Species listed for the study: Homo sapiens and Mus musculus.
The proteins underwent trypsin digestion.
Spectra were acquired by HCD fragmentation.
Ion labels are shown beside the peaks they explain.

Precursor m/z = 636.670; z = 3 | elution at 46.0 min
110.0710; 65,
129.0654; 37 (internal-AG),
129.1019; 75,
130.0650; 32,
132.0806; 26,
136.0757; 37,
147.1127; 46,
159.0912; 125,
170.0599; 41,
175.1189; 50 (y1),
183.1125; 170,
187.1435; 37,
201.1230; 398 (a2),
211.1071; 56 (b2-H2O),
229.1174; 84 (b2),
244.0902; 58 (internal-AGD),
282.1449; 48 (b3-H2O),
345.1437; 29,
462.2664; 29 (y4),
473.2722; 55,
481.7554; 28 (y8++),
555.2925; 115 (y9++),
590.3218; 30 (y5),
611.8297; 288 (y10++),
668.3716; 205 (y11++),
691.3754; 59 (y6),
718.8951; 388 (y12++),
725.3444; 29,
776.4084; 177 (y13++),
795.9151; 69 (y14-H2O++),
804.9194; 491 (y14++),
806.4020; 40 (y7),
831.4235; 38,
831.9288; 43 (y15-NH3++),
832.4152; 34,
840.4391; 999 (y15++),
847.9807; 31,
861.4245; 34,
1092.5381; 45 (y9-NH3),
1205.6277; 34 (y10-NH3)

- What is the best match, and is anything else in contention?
  EVAGDTIIFRDTQISSR, 90%

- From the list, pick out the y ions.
  y1, y4, y5, y6, y7, y8, y9, y10, y11, y12, y13, y14 and y15.